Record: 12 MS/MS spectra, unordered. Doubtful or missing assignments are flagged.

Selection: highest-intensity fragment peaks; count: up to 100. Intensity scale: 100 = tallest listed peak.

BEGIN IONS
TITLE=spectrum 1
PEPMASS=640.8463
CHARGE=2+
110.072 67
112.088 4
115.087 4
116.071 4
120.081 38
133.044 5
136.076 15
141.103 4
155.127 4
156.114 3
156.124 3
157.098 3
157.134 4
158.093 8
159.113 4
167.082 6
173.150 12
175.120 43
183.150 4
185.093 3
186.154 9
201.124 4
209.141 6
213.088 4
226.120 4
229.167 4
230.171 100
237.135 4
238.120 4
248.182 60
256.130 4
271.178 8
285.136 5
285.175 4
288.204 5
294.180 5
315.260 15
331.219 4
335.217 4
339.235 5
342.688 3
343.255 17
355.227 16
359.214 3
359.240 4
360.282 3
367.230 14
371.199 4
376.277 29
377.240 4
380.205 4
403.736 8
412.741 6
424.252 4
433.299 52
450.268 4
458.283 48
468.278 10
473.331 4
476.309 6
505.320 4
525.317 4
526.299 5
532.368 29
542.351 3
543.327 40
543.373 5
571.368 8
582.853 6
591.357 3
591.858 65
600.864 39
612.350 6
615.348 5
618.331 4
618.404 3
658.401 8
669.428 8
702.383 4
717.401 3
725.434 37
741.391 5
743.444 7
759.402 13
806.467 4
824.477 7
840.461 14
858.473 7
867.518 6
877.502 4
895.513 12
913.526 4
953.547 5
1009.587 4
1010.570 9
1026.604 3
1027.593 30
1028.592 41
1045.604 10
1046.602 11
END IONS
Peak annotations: {"y1 +R": 175.12, "y2 +L": 288.20, "y3 +A": 359.24, "y5 +PS": 543.33, "b1 +[+229.1629]-I": 343.26, "b2 +D": 458.28, "b3 +I": 571.37, "y1-NH3": 158.09, "y2-NH3": 271.18, "y5-H2O": 525.32, "y5-NH3": 526.30, "y6-H3PO4": 612.35, "y7-H3PO4": 725.43, "y8-H3PO4": 840.46, "b6-H3PO4": 824.48, "b7-H3PO4": 895.51, "a1": 315.26, "a3": 543.37, "p-H3PO4^2+": 591.86, "internal PSA-H2O": 238.12, "internal PSA": 256.13, "imm R-NH3": 112.09, "cleaved tag": 230.17}
Interpretation: [+229.1629]-IDIS[+79.9663]PSALR (near certain, 98%)
Formula: C50[13C]4H95N13[15N]O19P | Mass error: +3.2 ppm | Matched intensity: 38% | Taxon: Mus musculus

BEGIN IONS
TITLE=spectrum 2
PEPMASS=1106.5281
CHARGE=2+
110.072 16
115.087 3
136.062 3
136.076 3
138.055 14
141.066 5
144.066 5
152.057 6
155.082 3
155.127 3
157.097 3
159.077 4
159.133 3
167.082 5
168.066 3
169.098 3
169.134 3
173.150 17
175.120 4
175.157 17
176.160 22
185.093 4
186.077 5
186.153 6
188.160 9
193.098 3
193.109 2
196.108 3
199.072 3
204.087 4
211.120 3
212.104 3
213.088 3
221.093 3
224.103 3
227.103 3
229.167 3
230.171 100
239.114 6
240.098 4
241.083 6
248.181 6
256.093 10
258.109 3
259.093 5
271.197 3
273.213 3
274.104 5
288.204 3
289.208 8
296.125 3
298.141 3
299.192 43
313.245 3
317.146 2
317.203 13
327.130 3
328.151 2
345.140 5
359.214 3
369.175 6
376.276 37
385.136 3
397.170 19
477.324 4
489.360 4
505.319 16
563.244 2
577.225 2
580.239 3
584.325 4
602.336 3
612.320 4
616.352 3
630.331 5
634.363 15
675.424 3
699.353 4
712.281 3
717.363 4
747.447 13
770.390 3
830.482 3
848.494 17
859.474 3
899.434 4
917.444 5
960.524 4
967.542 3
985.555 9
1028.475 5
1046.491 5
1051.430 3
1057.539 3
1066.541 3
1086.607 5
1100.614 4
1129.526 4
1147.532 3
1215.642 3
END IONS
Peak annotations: {"y1 +K[+229.1629]": 376.28, "y2 +E": 505.32, "y3 +E": 634.36, "y4 +L": 747.45, "y5 +T": 848.49, "y6 +H": 985.56, "y7 +T": 1086.61, "y8 +E": 1215.64, "b1 +[+229.1629]-S[+79.9663]": 397.17, "y3-H2O": 616.35, "y5-H2O": 830.48, "y6-H2O": 967.54, "b3-H2O": 563.24, "b4-H3PO4": 612.32, "b5-H3PO4": 699.35, "b6-H3PO4": 770.39, "b7-H3PO4": 899.43, "b8-H3PO4": 1028.48, "b9-H3PO4": 1129.53, "a1": 369.18, "p-H3PO4^2+": 1057.54, "imm H": 110.07, "cleaved tag": 230.17}
Interpretation: [+229.1629]-S[+79.9663]PSESAEETHTLEEK[+229.1629] (likely, 80%) / [+229.1629]-SPSES[+79.9663]AEETHTLEEK[+229.1629] (long shot, 15%)
Taxon: Mus musculus

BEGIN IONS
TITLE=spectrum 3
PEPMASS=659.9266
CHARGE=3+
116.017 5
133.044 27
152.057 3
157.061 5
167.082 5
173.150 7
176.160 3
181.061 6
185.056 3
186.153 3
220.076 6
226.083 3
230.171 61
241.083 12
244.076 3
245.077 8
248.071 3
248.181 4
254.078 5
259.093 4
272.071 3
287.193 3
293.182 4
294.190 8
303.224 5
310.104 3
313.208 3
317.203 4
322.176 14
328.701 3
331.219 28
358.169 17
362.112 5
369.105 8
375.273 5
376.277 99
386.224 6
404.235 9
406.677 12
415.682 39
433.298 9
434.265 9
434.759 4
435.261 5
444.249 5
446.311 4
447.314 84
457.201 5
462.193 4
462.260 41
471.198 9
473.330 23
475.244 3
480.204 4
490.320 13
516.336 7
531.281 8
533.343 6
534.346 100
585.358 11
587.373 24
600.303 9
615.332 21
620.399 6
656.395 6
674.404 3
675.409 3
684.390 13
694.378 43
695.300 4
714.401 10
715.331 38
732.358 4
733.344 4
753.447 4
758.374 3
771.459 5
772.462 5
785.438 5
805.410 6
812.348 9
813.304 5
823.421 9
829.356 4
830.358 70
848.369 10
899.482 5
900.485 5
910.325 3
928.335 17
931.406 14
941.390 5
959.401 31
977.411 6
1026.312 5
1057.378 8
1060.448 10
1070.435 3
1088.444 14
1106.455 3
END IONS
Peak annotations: {"y1 +K[+229.1629]": 376.28, "y2 +A": 447.31, "y3 +S": 534.35, "y4 +C[+57.0215]": 694.38, "y5 +E": 823.42, "b1 +[+229.1629]-T": 331.22, "b2 +M": 462.26, "b6": 1026.31, "y3-H2O": 516.34, "y5-H2O": 805.41, "b2-H2O": 444.25, "b3-H3PO4": 531.28, "b5-H3PO4": 813.30, "b6-H3PO4": 928.34, "b7-H3PO4": 1057.38, "a1": 303.22, "a2": 434.27, "imm C(cam)": 133.04, "cleaved tag": 230.17, "a2 isotope": 435.26}
Interpretation: [+229.1629]-TMS[+79.9663]S[+79.9663]DDEEC[+57.0215]SAK[+229.1629] (near certain, 99%)
Formula: C66[13C]8H124N16[15N]2O36P2S2 | Mass error: +1.4 ppm | Matched intensity: 45% | Taxon: Mus musculus

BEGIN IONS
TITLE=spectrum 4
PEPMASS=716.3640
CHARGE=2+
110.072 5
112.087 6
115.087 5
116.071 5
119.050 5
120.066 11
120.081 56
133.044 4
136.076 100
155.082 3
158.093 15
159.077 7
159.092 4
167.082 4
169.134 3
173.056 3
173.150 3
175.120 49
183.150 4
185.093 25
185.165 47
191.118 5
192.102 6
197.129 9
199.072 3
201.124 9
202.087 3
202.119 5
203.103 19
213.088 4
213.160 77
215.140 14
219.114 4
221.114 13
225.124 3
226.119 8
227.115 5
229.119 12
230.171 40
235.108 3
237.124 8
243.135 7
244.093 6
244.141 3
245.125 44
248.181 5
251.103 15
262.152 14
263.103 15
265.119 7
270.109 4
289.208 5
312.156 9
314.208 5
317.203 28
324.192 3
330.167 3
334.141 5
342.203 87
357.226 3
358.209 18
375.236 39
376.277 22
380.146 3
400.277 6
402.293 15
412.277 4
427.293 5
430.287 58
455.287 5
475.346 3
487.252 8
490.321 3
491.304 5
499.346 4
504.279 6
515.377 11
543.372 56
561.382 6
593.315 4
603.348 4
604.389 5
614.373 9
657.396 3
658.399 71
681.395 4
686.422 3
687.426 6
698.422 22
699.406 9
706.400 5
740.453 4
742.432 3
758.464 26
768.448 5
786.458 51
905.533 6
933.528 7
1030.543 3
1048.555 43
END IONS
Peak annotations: {"y1 +R": 175.12, "b1 +[+229.1629]-S": 317.20, "b2 +L": 430.29, "b3 +L": 543.37, "y1-NH3": 158.09, "b2-H2O": 412.28, "a1": 289.21, "a2": 402.29, "a3": 515.38, "imm R-NH3": 112.09, "imm Y": 136.08, "cleaved tag": 230.17}
Interpretation: [+229.1629]-SLLY[+79.9663]RDAER (very likely, 95%)
Formula: C56[13C]4H100N16[15N]O21P | Mass error: +0.9 ppm | Matched intensity: 27% | Taxon: Mus musculus

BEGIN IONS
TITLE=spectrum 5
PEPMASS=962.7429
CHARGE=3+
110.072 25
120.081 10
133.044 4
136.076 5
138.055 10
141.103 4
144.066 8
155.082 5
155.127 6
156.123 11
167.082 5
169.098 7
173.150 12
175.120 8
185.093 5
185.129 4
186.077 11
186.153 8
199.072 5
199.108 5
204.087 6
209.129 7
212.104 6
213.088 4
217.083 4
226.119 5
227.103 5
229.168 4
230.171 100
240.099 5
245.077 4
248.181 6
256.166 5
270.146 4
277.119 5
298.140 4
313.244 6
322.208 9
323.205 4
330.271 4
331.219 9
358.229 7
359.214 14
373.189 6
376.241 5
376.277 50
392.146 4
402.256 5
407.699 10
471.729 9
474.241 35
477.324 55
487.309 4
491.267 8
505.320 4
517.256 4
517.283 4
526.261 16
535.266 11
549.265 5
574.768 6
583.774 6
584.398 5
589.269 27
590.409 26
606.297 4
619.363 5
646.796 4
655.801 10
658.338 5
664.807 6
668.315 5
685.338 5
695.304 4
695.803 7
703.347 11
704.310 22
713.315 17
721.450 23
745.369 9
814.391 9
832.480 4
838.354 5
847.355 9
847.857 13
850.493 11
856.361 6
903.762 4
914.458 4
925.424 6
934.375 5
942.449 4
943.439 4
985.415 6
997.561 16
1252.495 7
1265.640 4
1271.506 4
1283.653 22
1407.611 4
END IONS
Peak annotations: none
Interpretation: unidentified

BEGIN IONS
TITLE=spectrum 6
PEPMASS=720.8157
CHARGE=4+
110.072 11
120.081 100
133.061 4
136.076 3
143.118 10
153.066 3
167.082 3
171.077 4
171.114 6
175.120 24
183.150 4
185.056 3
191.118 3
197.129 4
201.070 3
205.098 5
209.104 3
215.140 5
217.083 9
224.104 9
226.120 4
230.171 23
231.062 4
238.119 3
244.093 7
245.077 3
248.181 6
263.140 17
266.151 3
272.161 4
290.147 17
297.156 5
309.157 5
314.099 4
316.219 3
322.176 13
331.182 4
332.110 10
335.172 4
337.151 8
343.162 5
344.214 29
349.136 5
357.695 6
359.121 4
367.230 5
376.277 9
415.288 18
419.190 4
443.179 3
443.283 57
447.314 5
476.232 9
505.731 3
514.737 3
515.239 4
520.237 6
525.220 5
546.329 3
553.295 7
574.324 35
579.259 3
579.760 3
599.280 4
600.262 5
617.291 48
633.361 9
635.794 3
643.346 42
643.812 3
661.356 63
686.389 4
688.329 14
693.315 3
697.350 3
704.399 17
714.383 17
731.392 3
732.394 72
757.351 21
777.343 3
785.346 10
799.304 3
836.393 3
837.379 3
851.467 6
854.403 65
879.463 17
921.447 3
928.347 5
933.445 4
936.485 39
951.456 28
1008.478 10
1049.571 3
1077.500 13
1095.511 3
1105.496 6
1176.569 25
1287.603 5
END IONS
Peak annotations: {"y1 +R": 175.12, "y2 +D": 290.15, "y3 +E": 419.19, "y4 +T": 520.24, "y5 +P": 617.29, "y6 +A": 688.33, "y9^2+ +PPS[+79.9663]": 525.22, "b1 +[+229.1629]-N": 344.21, "b2 +V": 443.28, "b3 +M": 574.32, "b4 +S": 661.36, "b5 +A": 732.39, "b6 +F": 879.46, "b7 +G": 936.49, "b8 +L": 1049.57, "y5-H2O": 599.28, "y5-NH3": 600.26, "y7-H3PO4": 757.35, "y8-H3PO4": 854.40, "y9-H3PO4": 951.46, "y9-H3PO4^2+": 476.23, "y10-H3PO4": 1008.48, "y14-H2O^2+": 799.30, "b4-H2O": 643.35, "b5-H2O": 714.38, "a1": 316.22, "a2": 415.29, "a3": 546.33, "a4": 633.36, "a5": 704.40, "a6": 851.47, "internal GL-CO": 143.12, "internal GL": 171.11, "internal LT-H2O": 197.13, "internal FG": 205.10, "internal LT": 215.14, "internal TD": 217.08, "internal DD": 231.06, "internal DQ": 244.09, "internal ED": 245.08, "internal GLT": 272.16, "internal TDD-H2O": 314.10, "internal TDD": 332.11, "internal DQV": 343.16, "internal DDQ": 359.12, "internal PTED": 443.18, "imm F": 120.08, "cleaved tag": 230.17}
Interpretation: [+229.1629]-NVMSAFGLTDDQVS[+79.9663]GPPS[+79.9663]APTEDR (toss-up, 55%) / [+229.1629]-NVMSAFGLT[+79.9663]DDQVSGPPS[+79.9663]APTEDR (toss-up, 45%)

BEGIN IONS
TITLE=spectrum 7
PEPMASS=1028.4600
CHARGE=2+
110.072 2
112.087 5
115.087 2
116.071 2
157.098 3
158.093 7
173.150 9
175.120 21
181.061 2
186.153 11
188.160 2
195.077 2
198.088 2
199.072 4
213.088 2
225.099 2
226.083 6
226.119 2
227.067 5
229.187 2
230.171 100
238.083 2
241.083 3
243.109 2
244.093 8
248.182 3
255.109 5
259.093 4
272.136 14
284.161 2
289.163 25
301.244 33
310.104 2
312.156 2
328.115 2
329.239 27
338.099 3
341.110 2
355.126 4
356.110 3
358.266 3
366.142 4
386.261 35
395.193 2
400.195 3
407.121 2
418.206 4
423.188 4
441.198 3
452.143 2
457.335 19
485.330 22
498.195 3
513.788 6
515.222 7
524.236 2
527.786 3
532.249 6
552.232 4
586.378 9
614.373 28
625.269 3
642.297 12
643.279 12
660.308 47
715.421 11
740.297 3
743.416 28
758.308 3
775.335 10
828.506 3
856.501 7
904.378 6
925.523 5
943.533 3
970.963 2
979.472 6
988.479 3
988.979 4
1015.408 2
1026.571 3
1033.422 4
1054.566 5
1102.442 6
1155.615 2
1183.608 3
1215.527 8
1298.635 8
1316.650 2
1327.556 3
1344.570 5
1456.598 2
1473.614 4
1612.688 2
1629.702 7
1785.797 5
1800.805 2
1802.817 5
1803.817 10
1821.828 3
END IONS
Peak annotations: {"y1 +R": 175.12, "y2 +N": 289.16, "y3 +E": 418.21, "y4 +N": 532.25, "y5 +Q": 660.31, "y6 +D": 775.34, "y7 +E": 904.38, "y8 +E": 1033.42, "b1 +[+229.1629]-V": 329.24, "b2 +G": 386.26, "b3 +V": 485.33, "b4 +E": 614.37, "b5 +E": 743.42, "b6 +L": 856.50, "y1-NH3": 158.09, "y2-NH3": 272.14, "y3-H2O": 400.20, "y4-NH3": 515.22, "y5-H2O": 642.30, "y5-NH3": 643.28, "y6-NH3": 758.31, "y8-H2O": 1015.41, "y9-H3PO4": 1102.44, "y10-H3PO4": 1215.53, "y11-H3PO4": 1344.57, "y12-H3PO4": 1473.61, "y14-H3PO4": 1629.70, "b7-H3PO4": 925.52, "b8-H3PO4": 1054.57, "b9-H3PO4": 1183.61, "b10-H3PO4": 1298.64, "a1": 301.24, "a2": 358.27, "a3": 457.34, "a4": 586.38, "a5": 715.42, "a6": 828.51, "p-H3PO4^2+": 979.47, "internal GV": 157.10, "internal EE-H2O": 241.08, "internal QN": 243.11, "internal DQ": 244.09, "internal EE": 259.09, "imm R-NH3": 112.09, "cleaved tag": 230.17}
Interpretation: [+229.1629]-VGVEELS[+79.9663]EEDQNENR (near certain, 99%)
Formula: C77[13C]4H132N22[15N]O37P | Mass error: +2.8 ppm | Matched intensity: 77% | Taxon: Mus musculus

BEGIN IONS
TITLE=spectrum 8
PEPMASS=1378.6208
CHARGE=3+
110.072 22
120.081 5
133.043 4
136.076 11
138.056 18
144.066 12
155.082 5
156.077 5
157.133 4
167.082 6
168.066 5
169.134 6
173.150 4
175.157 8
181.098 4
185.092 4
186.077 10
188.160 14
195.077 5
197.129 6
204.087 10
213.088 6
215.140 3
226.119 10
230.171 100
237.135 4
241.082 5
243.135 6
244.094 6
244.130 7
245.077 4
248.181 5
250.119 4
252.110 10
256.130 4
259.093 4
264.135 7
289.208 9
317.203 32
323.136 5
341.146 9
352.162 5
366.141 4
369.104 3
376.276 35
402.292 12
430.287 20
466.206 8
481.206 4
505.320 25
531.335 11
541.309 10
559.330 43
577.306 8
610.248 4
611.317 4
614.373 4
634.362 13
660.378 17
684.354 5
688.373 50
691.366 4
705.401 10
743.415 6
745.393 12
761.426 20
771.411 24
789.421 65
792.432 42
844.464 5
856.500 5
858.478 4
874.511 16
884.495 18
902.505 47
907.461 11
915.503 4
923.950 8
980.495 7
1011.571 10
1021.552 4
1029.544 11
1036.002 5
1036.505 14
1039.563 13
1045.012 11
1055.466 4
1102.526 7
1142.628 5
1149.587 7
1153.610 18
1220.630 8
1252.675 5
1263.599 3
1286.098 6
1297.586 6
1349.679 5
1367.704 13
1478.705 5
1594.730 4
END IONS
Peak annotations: {"y1 +K[+229.1629]": 376.28, "y2 +E": 505.32, "y3 +E": 634.36, "y4 +A": 705.40, "y5 +S": 792.43, "y6 +D": 907.46, "y7 +E": 1036.51, "y8 +L": 1149.59, "y9 +A": 1220.63, "y10 +E": 1349.68, "y11 +E": 1478.71, "y14^2+ +PRD": 923.95, "y15^2+ +L": 980.50, "y16^2+ +E": 1045.01, "y17^2+ +D": 1102.53, "b1 +[+229.1629]-S": 317.20, "b2 +L": 430.29, "b3 +E": 559.33, "b4 +E": 688.37, "b5 +T": 789.42, "b6 +L": 902.51, "b7 +H": 1039.56, "b8 +N": 1153.61, "b8^2+": 577.31, "b9 +V": 1252.68, "b10 +D": 1367.70, "b10^2+": 684.35, "y16-H2O^2+": 1036.00, "b5-H2O": 771.41, "b6-H2O": 884.50, "b7-H2O": 1021.55, "a1": 289.21, "a2": 402.29, "a3": 531.34, "a4": 660.38, "a5": 761.43, "a6": 874.51, "a7": 1011.57, "internal TL-H2O": 197.13, "internal TL": 215.14, "internal EE-H2O": 241.08, "internal LE": 243.14, "internal DE": 245.08, "internal HN": 252.11, "internal EE": 259.09, "internal HNVD": 466.21, "imm H": 110.07, "cleaved tag": 230.17}
Interpretation: [+229.1629]-SLEETLHNVDLS[+79.9663]S[+79.9663]DDELPRDEEALEDSAEEK[+229.1629] picked at isotope +1 (near certain, 99%)
Formula: C160[13C]8H270N40[15N]2O74P2 | Matched intensity: 72% | Taxon: Mus musculus

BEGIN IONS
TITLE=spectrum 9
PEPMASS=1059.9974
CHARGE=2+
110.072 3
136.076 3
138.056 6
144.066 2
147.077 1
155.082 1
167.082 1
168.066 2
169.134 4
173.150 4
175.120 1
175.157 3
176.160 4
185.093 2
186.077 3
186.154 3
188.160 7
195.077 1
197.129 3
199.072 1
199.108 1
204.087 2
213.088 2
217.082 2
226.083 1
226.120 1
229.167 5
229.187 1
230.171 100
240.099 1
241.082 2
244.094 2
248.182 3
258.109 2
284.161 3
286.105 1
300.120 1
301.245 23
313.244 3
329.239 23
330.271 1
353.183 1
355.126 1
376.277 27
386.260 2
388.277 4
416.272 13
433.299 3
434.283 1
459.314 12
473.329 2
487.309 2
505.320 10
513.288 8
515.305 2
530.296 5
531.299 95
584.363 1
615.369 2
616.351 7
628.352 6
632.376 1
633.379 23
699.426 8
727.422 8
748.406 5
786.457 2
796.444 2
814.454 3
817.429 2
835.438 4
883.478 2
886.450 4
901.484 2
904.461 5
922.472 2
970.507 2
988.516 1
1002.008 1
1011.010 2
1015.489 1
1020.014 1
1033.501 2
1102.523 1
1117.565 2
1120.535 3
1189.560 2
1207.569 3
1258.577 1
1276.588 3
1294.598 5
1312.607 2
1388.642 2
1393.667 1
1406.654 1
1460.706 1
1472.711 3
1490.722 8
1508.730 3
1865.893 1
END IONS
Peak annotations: {"y1 +K[+229.1629]": 376.28, "y2 +E": 505.32, "y3 +Q": 633.38, "y4 +D": 748.41, "y5 +S": 835.44, "b1 +[+229.1629]-V": 329.24, "b2 +S": 416.27, "b3 +D": 531.30, "b4 +P": 628.35, "b5 +V": 727.42, "b6 +S": 814.45, "b7 +S": 901.48, "b8 +S": 988.52, "b9 +E": 1117.57, "y2-H2O": 487.31, "y3-H2O": 615.37, "y3-NH3": 616.35, "y5-H2O": 817.43, "y6-H3PO4": 904.46, "y7-H3PO4": 1033.50, "y8-H3PO4": 1120.54, "y9-H3PO4": 1207.57, "y10-H3PO4": 1294.60, "y11-H3PO4": 1393.67, "y12-H3PO4": 1490.72, "b3-H2O": 513.29, "b6-H2O": 796.44, "b7-H2O": 883.48, "b8-H2O": 970.51, "b12-H3PO4": 1388.64, "a1": 301.25, "a2": 388.28, "a5": 699.43, "a6": 786.46, "p-H3PO4^2+": 1011.01, "internal PV-CO": 169.13, "internal DP-CO": 185.09, "internal PV": 197.13, "internal SE-H2O": 199.07, "internal DP": 213.09, "internal SE": 217.08, "internal QE-H2O": 240.10, "internal DQ": 244.09, "internal QE": 258.11, "internal PVS": 284.16, "internal SDP": 300.12, "cleaved tag": 230.17}
Interpretation: [+229.1629]-VSDPVSSSES[+79.9663]SDQEK[+229.1629] (likely, 80%) / [+229.1629]-VSDPVSSSESS[+79.9663]DQEK[+229.1629] (long shot, 10%)
Taxon: Mus musculus

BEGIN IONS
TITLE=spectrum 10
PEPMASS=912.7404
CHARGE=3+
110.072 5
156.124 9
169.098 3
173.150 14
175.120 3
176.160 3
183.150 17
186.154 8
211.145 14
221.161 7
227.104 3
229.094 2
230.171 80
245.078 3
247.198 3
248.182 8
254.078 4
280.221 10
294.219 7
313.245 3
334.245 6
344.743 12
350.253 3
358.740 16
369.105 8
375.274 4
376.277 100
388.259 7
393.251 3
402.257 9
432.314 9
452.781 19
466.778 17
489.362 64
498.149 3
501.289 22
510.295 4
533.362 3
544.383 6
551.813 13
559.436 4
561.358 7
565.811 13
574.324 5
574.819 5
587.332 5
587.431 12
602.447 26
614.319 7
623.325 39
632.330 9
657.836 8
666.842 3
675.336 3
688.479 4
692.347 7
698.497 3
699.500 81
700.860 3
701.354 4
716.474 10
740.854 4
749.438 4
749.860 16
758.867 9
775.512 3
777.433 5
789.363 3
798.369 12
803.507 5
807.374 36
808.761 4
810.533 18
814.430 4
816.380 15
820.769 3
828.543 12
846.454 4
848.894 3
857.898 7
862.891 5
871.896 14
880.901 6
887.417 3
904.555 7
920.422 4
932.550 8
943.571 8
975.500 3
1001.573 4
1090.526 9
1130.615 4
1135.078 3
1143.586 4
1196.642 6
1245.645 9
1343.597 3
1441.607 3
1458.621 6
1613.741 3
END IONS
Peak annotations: {"y1 +K[+229.1629]": 376.28, "y2 +I": 489.36, "y3 +L": 602.45, "y4 +P": 699.50, "y4^2+": 350.25, "y5 +E": 828.54, "y6 +D": 943.57, "b1 +[+229.1629]-K[+229.1629]": 587.43, "b1^2+": 294.22, "b2 +E": 716.47, "b2^2+": 358.74, "b3 +S": 803.51, "b3^2+": 402.26, "b4 +E": 932.55, "b4^2+": 466.78, "y5-H2O": 810.53, "b3-H2O^2+": 393.25, "b5-H3PO4": 1001.57, "b5-H3PO4^2+": 501.29, "b6-H3PO4": 1130.62, "b6-H3PO4^2+": 565.81, "b7-H3PO4": 1245.65, "b7-H3PO4^2+": 623.33, "a1": 559.44, "a2": 688.48, "a3": 775.51, "a4": 904.56, "internal PL-CO": 183.15, "internal PL": 211.15, "internal EP": 227.10, "internal ED": 245.08, "cleaved tag": 230.17}
Interpretation: [+229.1629]-K[+229.1629]ESES[+79.9663]EDS[+79.9663]S[+79.9663]DDEPLIK[+229.1629] picked at isotope +1 (near certain, 99%)
Formula: C97[13C]12H181N21[15N]3O50P3 | Matched intensity: 58% | Taxon: Mus musculus

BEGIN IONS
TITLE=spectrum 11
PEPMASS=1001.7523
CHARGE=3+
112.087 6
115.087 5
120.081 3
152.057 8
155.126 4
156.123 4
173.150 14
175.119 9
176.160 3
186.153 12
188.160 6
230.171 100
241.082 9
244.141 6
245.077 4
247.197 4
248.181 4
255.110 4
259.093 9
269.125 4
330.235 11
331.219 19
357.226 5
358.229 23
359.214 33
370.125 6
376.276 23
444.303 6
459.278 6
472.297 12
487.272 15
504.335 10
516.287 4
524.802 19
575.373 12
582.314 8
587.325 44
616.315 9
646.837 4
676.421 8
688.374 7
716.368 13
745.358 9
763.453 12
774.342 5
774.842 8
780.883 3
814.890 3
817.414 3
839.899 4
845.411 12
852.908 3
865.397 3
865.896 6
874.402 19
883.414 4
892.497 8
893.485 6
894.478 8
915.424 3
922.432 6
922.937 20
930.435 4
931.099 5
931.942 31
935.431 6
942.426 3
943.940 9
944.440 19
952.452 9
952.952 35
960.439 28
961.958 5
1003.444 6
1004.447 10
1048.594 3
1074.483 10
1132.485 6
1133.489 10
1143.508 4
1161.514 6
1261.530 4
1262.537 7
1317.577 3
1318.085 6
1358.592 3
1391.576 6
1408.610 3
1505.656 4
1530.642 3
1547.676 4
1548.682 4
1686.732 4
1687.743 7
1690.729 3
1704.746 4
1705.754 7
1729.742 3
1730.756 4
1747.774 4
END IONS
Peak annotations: {"y1 +K[+229.1629]": 376.28, "y2 +Q": 504.34, "y3 +A": 575.37, "y4 +T": 676.42, "y5 +S": 763.45, "y6 +E": 892.50, "y7 +R": 1048.59, "y7^2+": 524.80, "y8^2+ +D": 582.31, "y9^2+ +E": 646.84, "b1 +[+229.1629]-E": 359.21, "b2 +L": 472.30, "b3 +D": 587.33, "b4 +E": 716.37, "b5 +E": 845.41, "b6 +D": 960.44, "b7 +N": 1074.48, "b8 +S": 1161.51, "y7-NH3^2+": 516.29, "b6-H2O": 942.43, "b8-H2O": 1143.51, "b10-H3PO4": 1317.58, "a1": 331.22, "a2": 444.30, "a4": 688.37, "a5": 817.41, "imm R-NH3": 112.09, "cleaved tag": 230.17, "y6 isotope": 893.49}
Interpretation: [+229.1629]-ELDEEDNSSS[+79.9663]S[+79.9663]EEDRESTAQK[+229.1629] (toss-up, 45%) / [+229.1629]-ELDEEDNSS[+79.9663]SS[+79.9663]EEDRESTAQK[+229.1629] (long shot, 20%) / [+229.1629]-ELDEEDNSS[+79.9663]S[+79.9663]SEEDRESTAQK[+229.1629] (long shot, 15%) / [+229.1629]-ELDEEDNS[+79.9663]SSS[+79.9663]EEDRESTAQK[+229.1629] (long shot, 5%)
Taxon: Mus musculus

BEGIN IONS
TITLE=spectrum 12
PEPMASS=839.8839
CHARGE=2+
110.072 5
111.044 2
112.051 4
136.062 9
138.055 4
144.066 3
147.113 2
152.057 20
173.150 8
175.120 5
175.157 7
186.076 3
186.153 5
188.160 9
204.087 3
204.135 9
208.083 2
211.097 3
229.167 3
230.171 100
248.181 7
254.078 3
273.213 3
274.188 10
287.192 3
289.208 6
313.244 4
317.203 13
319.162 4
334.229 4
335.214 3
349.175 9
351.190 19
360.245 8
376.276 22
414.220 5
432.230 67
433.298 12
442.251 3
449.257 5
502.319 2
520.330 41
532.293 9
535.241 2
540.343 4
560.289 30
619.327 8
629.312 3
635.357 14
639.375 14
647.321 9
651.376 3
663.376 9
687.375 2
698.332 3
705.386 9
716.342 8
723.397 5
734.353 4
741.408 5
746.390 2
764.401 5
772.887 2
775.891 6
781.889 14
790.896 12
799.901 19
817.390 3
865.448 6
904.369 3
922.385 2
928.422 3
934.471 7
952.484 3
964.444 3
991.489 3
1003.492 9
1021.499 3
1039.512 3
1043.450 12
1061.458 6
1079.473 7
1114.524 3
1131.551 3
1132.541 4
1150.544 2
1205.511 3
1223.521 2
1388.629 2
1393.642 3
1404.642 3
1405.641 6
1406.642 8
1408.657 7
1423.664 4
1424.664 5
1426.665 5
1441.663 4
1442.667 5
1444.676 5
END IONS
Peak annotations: {"y1 +K[+229.1629]": 376.28, "y2 +G": 433.30, "y3 +S": 520.33, "y4 +D": 635.36, "y5 +E": 764.40, "y6 +T": 865.45, "b1 +[+229.1629]-S": 317.20, "b2 +D": 432.23, "b3 +Q": 560.29, "b4 +S": 647.32, "y3-H2O": 502.32, "y5-H2O": 746.39, "y7-H3PO4": 934.47, "y8-H3PO4": 1021.50, "b2-H2O": 414.22, "b4-H2O": 629.31, "b5-H3PO4": 716.34, "b6-H3PO4": 817.39, "b8-H3PO4": 1061.46, "b10-H3PO4": 1205.51, "a1": 289.21, "a3": 532.29, "a4": 619.33, "p-H3PO4^2+": 790.90, "cleaved tag": 230.17}
Interpretation: [+229.1629]-SDQSS[+79.9663]TEDSGK[+229.1629] (likely, 70%) / [+229.1629]-SDQSST[+79.9663]EDSGK[+229.1629] (long shot, 15%) / [+229.1629]-SDQS[+79.9663]STEDSGK[+229.1629] (long shot, 10%)

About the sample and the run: Sample origin: Mus musculus. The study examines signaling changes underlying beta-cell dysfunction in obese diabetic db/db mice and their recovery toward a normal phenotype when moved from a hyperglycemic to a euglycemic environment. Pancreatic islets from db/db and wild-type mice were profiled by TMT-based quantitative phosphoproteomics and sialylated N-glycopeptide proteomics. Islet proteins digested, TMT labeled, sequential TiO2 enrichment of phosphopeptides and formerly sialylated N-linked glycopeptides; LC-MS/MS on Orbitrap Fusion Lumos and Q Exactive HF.